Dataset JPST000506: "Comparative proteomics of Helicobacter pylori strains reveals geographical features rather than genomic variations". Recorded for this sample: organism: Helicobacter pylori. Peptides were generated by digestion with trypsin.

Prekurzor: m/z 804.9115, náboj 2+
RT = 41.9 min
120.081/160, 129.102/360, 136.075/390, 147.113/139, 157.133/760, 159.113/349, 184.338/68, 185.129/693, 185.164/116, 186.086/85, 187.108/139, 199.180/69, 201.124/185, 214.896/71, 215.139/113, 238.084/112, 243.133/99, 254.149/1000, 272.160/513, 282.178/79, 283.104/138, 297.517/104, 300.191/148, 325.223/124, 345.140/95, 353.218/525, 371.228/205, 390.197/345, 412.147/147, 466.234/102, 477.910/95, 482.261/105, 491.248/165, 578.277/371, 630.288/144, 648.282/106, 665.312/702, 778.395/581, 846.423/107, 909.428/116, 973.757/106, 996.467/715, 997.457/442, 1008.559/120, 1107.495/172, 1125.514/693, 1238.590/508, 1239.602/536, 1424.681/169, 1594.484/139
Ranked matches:
1. ALSVLESMLSSTNEK: 0.99
PTMs: none
Elemental formula: C67H117N17O26S
Precursor error: +0.5 ppm
Share of listed intensity explained: 78%
Bonds covered: 12 of 14
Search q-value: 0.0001
Organism: Helicobacter pylori
Observed mass: 1607.808 Da
Residues the ladder does not order: A1-L2, N13-E14
Annotated peaks: y1-18 (129.102), y1 (147.113), a2 (157.133), internal SV-28 (159.113), b2 (185.129), internal SV (187.108), internal LS (201.124), internal LE-28 (215.139), internal LE (243.133), b3-18 (254.149), b3 (272.160), internal LSV-18 (282.178), internal LSV (300.191), internal TNE (345.140), b4-18 (353.218), b4 (371.228), y3 (390.197), y4 (491.248), y5 (578.277), y6-17 (648.282), y6 (665.312), y7 (778.395), y8 (909.428), y9 (996.467), y10-18 (1107.495), y10 (1125.514), y11 (1238.590), y11 M+1 (1239.602), y13 (1424.681)